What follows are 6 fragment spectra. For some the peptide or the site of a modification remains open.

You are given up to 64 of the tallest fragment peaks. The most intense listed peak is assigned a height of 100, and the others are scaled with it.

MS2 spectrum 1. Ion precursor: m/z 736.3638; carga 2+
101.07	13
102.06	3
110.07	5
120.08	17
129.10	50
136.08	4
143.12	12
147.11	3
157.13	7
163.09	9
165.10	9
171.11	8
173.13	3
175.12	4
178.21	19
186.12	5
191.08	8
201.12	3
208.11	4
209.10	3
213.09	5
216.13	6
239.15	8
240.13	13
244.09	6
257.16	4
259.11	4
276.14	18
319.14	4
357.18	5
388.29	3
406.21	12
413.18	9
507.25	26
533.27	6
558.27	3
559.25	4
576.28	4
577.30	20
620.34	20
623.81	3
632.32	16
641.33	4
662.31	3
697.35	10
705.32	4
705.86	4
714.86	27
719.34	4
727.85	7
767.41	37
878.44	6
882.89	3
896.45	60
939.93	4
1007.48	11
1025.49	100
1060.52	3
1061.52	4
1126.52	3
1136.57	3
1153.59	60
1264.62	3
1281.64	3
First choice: [Acetyl]-FQKEEFLTGSSR with an M+1 precursor
Assignment confidence: 90%
Also possible: [Acetyl]-FQ[Deamidated]KEEFLTGSSR [10%]
Deamidation and a 13C precursor both add about 1 Da.
Calculated monoisotopic mass: 1469.7151 Da
Measured neutral mass: 1470.713 Da (M+1 peak)
Ions assigned, taking the likeliest candidate:
101.07,Q immonium
102.06,E immonium
120.08,F immonium
175.12,y1+
257.16,internal QK
406.21,y4+
507.25,y5+
577.30,y10++
620.34,y6+
632.32,y11-H2O++
641.33,y11++
767.41,y7+
878.44,y8-H2O+
896.45,y8+
1007.48,y9-H2O+
1025.49,y9+
1136.57,y10-NH3+
1153.59,y10+
1264.62,y11-NH3+
1281.64,y11+

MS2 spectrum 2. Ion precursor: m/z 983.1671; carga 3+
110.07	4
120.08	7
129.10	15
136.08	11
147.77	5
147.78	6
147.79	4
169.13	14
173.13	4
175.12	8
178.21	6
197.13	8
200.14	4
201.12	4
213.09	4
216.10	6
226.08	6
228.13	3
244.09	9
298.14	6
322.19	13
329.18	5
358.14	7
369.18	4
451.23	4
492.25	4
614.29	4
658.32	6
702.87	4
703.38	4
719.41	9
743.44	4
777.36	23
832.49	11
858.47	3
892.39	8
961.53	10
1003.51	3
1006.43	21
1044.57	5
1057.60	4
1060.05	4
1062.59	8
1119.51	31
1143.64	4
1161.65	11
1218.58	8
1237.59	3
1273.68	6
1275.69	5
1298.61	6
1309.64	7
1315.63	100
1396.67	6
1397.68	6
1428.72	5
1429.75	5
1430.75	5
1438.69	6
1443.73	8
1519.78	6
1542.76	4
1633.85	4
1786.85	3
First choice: KVYTNLIETVNENLPVLNDYYEFR with an M+1 precursor
Assignment confidence: 65%
Also possible: KVYTNLIETVNEN[Deamidated]LPVLNDYYEFR [20%]
Measured neutral mass: 2946.479 Da (M+1 peak)
Ions assigned, taking the likeliest candidate:
120.08,F immonium
136.08,Y immonium
169.13,internal PV-CO
173.13,internal TV-CO
175.12,y1+
197.13,internal PV
200.14,internal NL-CO
201.12,internal TV
216.10,internal TN
226.08,internal NE-H2O
228.13,internal NL
244.09,internal NE
322.19,y2+
329.18,internal TNL
358.14,internal NEN
451.23,y3+
492.25,internal YTNL
614.29,y4+
658.32,y10++
702.87,b12++
703.38,b12++ iso1
719.41,b6+
777.36,y5+
832.49,b7+
892.39,y6+
961.53,b8+
1006.43,y7+
1044.57,b9-H2O+
1062.59,b9+
1119.51,y8+
1143.64,b10-H2O+
1161.65,b10+
1218.58,y9+
1275.69,b11+
1298.61,y10-NH3+
1315.63,y10+
1428.72,y11+
1542.76,y12+

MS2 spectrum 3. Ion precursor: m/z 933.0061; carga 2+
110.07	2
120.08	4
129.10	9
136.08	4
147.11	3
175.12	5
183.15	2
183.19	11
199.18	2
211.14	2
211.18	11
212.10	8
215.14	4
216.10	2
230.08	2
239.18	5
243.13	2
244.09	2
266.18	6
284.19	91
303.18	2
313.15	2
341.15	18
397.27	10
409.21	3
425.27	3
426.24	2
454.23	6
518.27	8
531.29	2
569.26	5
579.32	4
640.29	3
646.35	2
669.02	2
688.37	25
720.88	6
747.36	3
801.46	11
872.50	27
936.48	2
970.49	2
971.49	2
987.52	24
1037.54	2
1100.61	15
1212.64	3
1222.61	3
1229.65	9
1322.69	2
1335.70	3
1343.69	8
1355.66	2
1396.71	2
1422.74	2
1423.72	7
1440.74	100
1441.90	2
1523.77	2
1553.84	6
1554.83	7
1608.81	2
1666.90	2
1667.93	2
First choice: [Acetyl]-RILPNEIDAIGITNQR
Assignment confidence: 90%
Calculated monoisotopic mass: 1864.0167 Da
Measured neutral mass: 1863.998 Da
Ions assigned:
175.12,y1+
183.15,internal LP-CO
211.14,internal LP
212.10,internal PN
215.14,internal IT
216.10,internal TN
243.13,internal EI
244.09,internal NE
303.18,y2+
341.15,internal PNE
454.23,internal LPNE
518.27,y4+
569.26,internal PNEID
640.29,internal PNEIDA
688.37,y6+
720.88,y13++
801.46,y7+
872.50,y8+
970.49,y9-NH3+
971.49,y9-NH3+ iso1
987.52,y9+
1100.61,y10+
1229.65,y11+
1343.69,y12+
1422.74,y13-H2O+
1423.72,y13-NH3+
1440.74,y13+
1553.84,y14+
1554.83,y14+ iso1
1666.90,y15+
1667.93,y15+ iso1

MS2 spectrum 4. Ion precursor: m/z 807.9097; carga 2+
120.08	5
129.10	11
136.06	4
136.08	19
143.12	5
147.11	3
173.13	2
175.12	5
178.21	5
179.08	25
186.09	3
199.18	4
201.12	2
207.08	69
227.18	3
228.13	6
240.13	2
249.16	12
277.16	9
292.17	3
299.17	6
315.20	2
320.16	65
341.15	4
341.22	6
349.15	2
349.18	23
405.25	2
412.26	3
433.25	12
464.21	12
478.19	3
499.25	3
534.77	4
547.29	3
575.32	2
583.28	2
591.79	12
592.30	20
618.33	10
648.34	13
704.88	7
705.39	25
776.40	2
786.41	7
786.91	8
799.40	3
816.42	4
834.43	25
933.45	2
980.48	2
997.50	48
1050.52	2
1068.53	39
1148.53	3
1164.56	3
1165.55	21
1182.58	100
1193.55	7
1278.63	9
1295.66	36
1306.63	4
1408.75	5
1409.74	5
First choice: [Acetyl]-YLINAYEIKDSSR with an M+1 precursor
Assignment confidence: 90%
Calculated monoisotopic mass: 1612.8097 Da
Measured neutral mass: 1613.805 Da (M+1 peak)
Ions assigned:
136.08,Y immonium
175.12,y1+
186.09,internal NA
199.18,internal LI-CO
227.18,internal LI
228.13,internal IN
299.17,internal INA
341.22,internal LIN
349.15,internal NAY
349.18,y3+
412.26,internal LINA
464.21,y4+
478.19,internal NAYE
499.25,y8++
534.77,y9++
583.28,y10-NH3++
591.79,y10++
592.30,y5+
648.34,y11++
704.88,y12++
705.39,y6+
816.42,y7-H2O+
834.43,y7+
980.48,y8-NH3+
997.50,y8+
1050.52,y9-H2O+
1068.53,y9+
1164.56,y10-H2O+
1165.55,y10-NH3+
1182.58,y10+
1278.63,y11-NH3+
1295.66,y11+
1408.75,y12+
1409.74,y12+ iso1

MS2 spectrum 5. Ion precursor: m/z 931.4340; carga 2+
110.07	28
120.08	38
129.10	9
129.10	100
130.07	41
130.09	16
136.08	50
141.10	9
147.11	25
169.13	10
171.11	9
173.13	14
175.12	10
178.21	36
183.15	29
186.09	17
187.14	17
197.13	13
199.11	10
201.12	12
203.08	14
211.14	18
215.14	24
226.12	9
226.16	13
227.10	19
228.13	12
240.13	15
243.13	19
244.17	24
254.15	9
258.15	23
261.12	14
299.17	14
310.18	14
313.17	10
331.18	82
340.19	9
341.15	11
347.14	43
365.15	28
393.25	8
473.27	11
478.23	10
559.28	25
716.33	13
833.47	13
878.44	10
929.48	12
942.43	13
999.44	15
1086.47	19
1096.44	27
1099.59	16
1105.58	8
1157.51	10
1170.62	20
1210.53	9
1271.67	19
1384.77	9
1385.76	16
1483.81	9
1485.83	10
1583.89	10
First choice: unidentified
Measured neutral mass: 1860.853 Da

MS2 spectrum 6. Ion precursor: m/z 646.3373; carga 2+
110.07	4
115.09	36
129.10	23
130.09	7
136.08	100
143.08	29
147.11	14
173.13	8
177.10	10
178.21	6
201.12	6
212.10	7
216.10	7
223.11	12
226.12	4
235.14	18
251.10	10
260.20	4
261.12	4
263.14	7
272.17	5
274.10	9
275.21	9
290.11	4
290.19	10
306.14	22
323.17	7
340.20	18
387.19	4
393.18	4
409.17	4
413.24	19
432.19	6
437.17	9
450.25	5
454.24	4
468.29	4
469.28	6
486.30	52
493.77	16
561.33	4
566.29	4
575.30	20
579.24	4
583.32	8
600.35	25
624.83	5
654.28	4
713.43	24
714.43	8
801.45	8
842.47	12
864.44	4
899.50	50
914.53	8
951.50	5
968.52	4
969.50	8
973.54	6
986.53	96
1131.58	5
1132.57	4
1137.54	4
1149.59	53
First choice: [Acetyl]-VYSGEINPNKK with an M+1 precursor
Assignment confidence: 99%
Calculated monoisotopic mass: 1289.6616 Da
Measured neutral mass: 1290.660 Da (M+1 peak)
Ions assigned:
129.10,y1-H2O+
130.09,y1-NH3+
136.08,Y immonium
147.11,y1+
212.10,internal NP
223.11,internal YS-CO
251.10,internal YS
274.10,internal SGE
275.21,y2+
340.20,internal PNK
387.19,internal SGEI
437.17,internal YSGE
450.25,y8++
454.24,internal NPNK
468.29,y4-H2O+
469.28,y4-NH3+
486.30,y4+
493.77,y9++
566.29,y10-H2O++
575.30,y10++
583.32,y5-NH3+
600.35,y5+
713.43,y6+
714.43,y6+ iso1
842.47,y7+
899.50,y8+
968.52,y9-H2O+
969.50,y9-NH3+
986.53,y9+
1131.58,y10-H2O+
1132.57,y10-NH3+
1149.59,y10+

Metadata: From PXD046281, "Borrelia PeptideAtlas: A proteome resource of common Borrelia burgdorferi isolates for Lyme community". The specimen is from Borreliella burgdorferi.